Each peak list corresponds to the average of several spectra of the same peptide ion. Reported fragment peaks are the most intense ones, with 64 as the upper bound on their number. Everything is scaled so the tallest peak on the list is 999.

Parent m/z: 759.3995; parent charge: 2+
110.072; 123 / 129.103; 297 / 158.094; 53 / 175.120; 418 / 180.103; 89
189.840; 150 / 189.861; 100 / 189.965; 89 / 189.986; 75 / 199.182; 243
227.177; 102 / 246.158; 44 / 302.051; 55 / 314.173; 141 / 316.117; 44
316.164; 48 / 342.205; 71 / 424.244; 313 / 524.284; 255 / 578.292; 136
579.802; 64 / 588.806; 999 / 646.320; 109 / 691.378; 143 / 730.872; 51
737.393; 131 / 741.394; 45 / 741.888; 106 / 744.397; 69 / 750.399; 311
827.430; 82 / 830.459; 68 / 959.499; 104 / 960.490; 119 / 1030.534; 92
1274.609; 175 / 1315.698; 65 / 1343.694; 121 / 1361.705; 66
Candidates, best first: {"LLDEAERLGSTSAR": 0.99}
Mods: none
Explained intensity: 72%
Stretches of unproven order: A5-E6, G9-S12
Interpreted peaks: 175.120 y1 | 246.158 y2 | 578.292 y6 | 691.378 y7 | 424.244 y8 2+ | 524.284 y10 2+ | 588.806 y11 2+ | 646.320 y12 2+ | 227.177 b2 | 342.205 b3 | 827.430 b7 | 1343.694 b13 | 158.094 y1-NH3 | 316.164 y3-NH3 | 830.459 y8-NH3 | 959.499 y9-NH3 | 1030.534 y10-NH3 | 579.802 y11-H2O 2+ | 1274.609 y12-NH3 | 199.182 a2 | 1315.698 a13 | 750.399 p-H2O 2+ | 316.117 DEA internal | 960.490 y9-NH3 iso1

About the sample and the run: Species: Escherichia coli. Fragmentation = HCD.